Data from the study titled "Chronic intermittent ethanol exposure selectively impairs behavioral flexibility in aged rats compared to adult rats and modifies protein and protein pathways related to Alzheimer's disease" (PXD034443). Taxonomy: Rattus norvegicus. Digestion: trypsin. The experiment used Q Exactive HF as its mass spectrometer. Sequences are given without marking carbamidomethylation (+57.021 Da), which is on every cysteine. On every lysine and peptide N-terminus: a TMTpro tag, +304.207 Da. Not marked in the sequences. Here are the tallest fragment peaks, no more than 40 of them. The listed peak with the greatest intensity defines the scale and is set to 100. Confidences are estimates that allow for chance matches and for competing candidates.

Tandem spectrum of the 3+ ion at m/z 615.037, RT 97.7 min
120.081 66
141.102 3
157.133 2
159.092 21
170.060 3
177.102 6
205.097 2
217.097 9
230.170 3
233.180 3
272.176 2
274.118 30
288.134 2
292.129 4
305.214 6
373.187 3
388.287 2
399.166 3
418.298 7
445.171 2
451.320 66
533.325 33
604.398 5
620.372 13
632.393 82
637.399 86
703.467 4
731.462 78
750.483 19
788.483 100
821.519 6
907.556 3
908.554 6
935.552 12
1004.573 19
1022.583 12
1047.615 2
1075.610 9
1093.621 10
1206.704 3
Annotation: 451.320 -> y1 +K, 637.399 -> y2 +W, 750.483 -> y3 +L, 821.519 -> y4 +A, 908.554 -> y5 +S, 418.298 -> b1 +I, 533.325 -> b2 +D, 632.393 -> b3 +V, 731.462 -> b4 +V, 788.483 -> b5 +G, 935.552 -> b6 +F, 1022.583 -> b7 +S, 1093.621 -> b8 +A, 1206.704 -> b9 +L, 620.372 -> y2-17, 1004.573 -> b7-18, 1075.610 -> b8-18, 604.398 -> a3, 703.467 -> a4, 907.556 -> a6, 177.102 -> int GF-28, 205.097 -> int GF, 274.118 -> int GFS-18, 292.129 -> int GFS, 120.081 -> Imm-F, 159.092 -> Imm-W, 305.214 -> cleaved tag
Candidates:
* IDVVGFSALWK	very strong, 99%
Mods: only the fixed ones; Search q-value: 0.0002; From protein: Peflin (Pef1, Q641Z8); Protein's organism: Rattus norvegicus; Precursor neutral mass: 1842.089 Da; Residues whose order the peaks leave open: none